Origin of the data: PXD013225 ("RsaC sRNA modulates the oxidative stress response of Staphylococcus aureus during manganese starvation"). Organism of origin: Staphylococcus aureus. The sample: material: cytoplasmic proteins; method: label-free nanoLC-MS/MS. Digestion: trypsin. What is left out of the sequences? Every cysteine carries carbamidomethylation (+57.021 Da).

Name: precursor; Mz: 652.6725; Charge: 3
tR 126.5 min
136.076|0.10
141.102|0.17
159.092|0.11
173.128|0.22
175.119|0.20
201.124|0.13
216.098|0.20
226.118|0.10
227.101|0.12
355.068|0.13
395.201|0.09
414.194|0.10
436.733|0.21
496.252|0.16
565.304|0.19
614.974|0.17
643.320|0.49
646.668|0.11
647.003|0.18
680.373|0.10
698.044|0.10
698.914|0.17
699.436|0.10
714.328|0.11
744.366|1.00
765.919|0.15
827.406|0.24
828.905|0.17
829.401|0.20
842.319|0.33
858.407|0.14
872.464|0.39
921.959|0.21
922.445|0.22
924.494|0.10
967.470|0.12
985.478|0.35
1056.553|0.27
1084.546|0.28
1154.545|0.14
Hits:
1. IPVRMDDGTVKTFTGYR	0.99
PTMs: none
Molecular formula: C86H138N24O26S
Calculated mass: 1954.9935 Da
Protein match: NAD-specific glutamate dehydrogenase (gluD, Q99VD0)
Protein positions: 43-59
Organism: Staphylococcus aureus
Residues whose order the peaks leave open: P2-D7, G8-T9, G15-Y16
Ions assigned:
136.076|0.10 [imm. Y]
141.102|0.17 [unassigned]
159.092|0.11 [unassigned]
173.128|0.22 [internal TV-CO]
175.119|0.20 [y1]
201.124|0.13 [internal TV]
216.098|0.20 [unassigned]
226.118|0.10 [unassigned]
227.101|0.12 [unassigned]
355.068|0.13 [unassigned]
395.201|0.09 [y3]
414.194|0.10 [unassigned]
436.733|0.21 [y7++]
496.252|0.16 [y4]
565.304|0.19 [y10++]
614.974|0.17 [y16+++]
643.320|0.49 [y5]
646.668|0.11 [p-H2O+++]
647.003|0.18 [p-NH3+++]
680.373|0.10 [unassigned]
698.044|0.10 [unassigned]
698.914|0.17 [unassigned]
699.436|0.10 [unassigned]
714.328|0.11 [internal PVRMDD]
744.366|1.00 [y6]
765.919|0.15 [unassigned]
827.406|0.24 [b7]
828.905|0.17 [unassigned]
829.401|0.20 [unassigned]
842.319|0.33 [unassigned]
858.407|0.14 [unassigned]
872.464|0.39 [y7]
921.959|0.21 [y16++]
922.445|0.22 [unassigned]
924.494|0.10 [unassigned]
967.470|0.12 [b9-H2O]
985.478|0.35 [b9]
1056.553|0.27 [a10]
1084.546|0.28 [b10]
1154.545|0.14 [unassigned]